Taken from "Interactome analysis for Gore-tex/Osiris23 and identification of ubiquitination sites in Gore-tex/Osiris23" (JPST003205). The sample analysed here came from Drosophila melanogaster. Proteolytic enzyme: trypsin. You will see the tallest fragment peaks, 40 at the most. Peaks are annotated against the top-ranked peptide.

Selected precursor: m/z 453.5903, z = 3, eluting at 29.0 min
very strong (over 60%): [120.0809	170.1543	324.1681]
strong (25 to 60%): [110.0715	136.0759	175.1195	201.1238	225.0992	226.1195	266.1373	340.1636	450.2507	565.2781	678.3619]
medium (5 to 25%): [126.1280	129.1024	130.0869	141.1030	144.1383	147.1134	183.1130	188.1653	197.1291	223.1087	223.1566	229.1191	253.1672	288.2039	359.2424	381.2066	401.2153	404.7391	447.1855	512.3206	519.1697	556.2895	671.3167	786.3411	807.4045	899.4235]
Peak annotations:
175.1195,y1+
288.2039,y2+
359.2424,y3+
512.3206,b4+
253.1672,b2-NH3+
Best hit: LRLEVNM[+15.9949]QALR
Probability: 90%
Theoretical neutral mass: 1357.7500 Da
Precursor mass error: -0.7 ppm
From protein: Myosin heavy chain, non-muscle (zip, Q99323)
Order taken from the database: L1-E4, V5-Q8